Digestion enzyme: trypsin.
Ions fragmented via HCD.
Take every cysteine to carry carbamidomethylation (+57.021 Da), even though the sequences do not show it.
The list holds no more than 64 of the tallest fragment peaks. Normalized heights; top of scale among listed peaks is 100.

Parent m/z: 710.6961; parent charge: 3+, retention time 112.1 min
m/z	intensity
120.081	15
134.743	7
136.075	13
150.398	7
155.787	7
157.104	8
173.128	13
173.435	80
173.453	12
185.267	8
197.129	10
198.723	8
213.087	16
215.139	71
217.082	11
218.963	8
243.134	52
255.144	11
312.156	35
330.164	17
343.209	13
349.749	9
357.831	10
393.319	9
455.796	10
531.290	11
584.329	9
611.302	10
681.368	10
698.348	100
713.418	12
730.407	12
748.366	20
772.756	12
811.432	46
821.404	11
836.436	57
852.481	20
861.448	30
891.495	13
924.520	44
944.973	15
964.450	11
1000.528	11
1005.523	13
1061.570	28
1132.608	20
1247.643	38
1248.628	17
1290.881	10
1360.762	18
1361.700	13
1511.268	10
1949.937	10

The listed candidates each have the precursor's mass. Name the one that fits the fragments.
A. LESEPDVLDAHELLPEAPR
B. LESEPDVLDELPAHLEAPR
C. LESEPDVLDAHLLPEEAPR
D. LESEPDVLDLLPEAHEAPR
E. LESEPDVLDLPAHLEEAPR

Answer: C

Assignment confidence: very high, 99%
What each peak is:
mz,ion
698.348,y6
215.139,a2
836.436,y15++
243.134,b2
811.432,y7
924.520,y8
1247.643,y11
312.156,b3-H2O
1061.570,y9
1132.608,y10
330.164,b3
213.087,int. PD
343.209,y3
730.407,y13++
217.082,int. ES
531.290,y9++
255.144,y2-NH3
611.302,int. PDVLDA